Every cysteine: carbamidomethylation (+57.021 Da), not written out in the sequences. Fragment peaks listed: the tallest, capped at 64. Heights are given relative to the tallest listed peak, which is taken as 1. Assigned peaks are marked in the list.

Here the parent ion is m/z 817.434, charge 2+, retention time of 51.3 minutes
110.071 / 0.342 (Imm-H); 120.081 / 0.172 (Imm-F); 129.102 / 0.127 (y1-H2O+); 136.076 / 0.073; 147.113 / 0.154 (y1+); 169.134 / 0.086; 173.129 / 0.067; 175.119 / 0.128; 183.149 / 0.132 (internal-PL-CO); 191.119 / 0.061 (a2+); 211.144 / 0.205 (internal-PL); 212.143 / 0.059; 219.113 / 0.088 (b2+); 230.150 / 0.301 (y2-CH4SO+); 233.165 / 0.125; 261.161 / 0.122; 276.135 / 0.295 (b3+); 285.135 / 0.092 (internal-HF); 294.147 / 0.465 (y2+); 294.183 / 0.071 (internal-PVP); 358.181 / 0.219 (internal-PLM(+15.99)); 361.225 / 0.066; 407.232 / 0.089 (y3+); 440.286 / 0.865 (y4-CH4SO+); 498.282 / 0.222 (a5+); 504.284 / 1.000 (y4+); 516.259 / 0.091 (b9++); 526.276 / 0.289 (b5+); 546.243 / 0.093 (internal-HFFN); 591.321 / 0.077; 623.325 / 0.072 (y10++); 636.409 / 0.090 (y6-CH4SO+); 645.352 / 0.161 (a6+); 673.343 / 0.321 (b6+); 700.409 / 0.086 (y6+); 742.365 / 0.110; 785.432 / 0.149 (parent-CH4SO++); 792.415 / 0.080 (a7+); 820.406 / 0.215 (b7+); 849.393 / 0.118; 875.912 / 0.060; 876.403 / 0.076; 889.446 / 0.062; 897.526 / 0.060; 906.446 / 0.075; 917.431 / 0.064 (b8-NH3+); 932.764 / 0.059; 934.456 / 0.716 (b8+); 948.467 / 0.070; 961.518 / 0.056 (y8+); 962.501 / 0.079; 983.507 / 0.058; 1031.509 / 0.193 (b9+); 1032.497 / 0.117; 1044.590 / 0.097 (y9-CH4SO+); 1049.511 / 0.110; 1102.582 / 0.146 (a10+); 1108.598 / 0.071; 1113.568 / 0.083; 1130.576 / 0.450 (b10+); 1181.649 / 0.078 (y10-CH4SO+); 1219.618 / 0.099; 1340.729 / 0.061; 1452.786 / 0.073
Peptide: FAGLHFFNPVPLM(+15.99)K
Confidence: 99%
Modifications: oxidation on M13 | Chemical formula: C80H116N18O17S | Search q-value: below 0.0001 | Observed mass: 1632.853 Da | Order not fixed by the main ion series: F1-A2

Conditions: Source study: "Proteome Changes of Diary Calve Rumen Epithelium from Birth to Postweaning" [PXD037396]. The biological source of the sample is Bos taurus. Sample details: strain: Holstein; material: rumen epithelium. The proteins underwent trypsin digestion. Note that the data were acquired on Q Exactive HF with HCD fragmentation.